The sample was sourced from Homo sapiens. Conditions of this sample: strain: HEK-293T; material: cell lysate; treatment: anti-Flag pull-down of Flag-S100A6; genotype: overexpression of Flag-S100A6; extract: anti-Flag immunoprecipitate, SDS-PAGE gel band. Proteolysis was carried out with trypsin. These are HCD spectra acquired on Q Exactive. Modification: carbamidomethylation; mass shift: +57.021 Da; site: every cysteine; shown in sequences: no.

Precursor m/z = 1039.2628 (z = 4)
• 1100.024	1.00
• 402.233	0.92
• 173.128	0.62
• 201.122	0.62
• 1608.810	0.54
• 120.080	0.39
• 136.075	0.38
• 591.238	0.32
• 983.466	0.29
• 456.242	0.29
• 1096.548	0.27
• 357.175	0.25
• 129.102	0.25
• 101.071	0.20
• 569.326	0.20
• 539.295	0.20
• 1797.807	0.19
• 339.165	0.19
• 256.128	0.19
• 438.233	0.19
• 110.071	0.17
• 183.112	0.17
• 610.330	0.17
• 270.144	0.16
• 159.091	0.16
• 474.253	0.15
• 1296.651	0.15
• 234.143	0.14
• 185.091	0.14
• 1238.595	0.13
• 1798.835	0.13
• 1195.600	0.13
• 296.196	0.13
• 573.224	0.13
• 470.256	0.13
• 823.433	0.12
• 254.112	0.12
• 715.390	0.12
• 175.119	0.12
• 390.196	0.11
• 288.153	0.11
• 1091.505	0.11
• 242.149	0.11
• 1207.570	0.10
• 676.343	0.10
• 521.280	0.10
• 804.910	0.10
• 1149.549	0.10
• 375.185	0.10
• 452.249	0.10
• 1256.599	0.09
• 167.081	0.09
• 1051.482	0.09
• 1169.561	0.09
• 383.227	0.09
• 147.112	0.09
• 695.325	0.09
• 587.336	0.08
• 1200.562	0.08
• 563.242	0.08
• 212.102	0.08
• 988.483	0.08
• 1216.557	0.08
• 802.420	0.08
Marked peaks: 147.112 (y1) | 234.143 (y2) | 402.233 (y4) | 539.295 (y5) | 610.330 (y6) | 823.433 (y8) | 983.466 (y9) | 1096.548 (y10) | 1195.600 (y11) | 1296.651 (y12) | 1608.810 (y15) | 804.910 (y15 2+) | 1051.482 (y19 2+) | 1100.024 (y20 2+) | 1149.549 (y21 2+) | 201.122 (b2) | 288.153 (b3) | 375.185 (b4) | 474.253 (b5) | 587.336 (b6) | 715.390 (b7) | 802.420 (b8) | 1169.561 (b11) | 1256.599 (b12) | 129.102 (y1-H2O) | 521.280 (y5-H2O) | 1091.505 (y20-NH3 2+) | 183.112 (b2-H2O) | 270.144 (b3-H2O) | 357.175 (b4-H2O) | 456.242 (b5-H2O) | 569.326 (b6-H2O) | 1238.595 (b12-H2O) | 173.128 (a2) | 167.081 (internal PS-H2O) | 185.091 (internal PS) | 242.149 (internal LQ) | 256.128 (internal PAS) | 591.238 (internal PSSTW(diox)) | 101.071 (Q immonium) | 110.071 (H immonium) | 120.080 (F immonium) | 136.075 (Y immonium) | 159.091 (W immonium)
Top hit: TVSSVLQSGFYSLSSLVTVPSSTW(diox)PSQTVICNVAHPASK
Assignment confidence: 85%
Other possibilities: nothing close
PTMs: dioxidation on W24
Molecular formula: C183H289N47O61S
Explained intensity: 82%
Backbone bonds with an ion: 23 of 38
Measured neutral mass: 4153.022 Da
Order taken from the database: T1-V2, G9-Y11, L13-T18, S21-W24, P25-Q27, N32-V33, P36-A37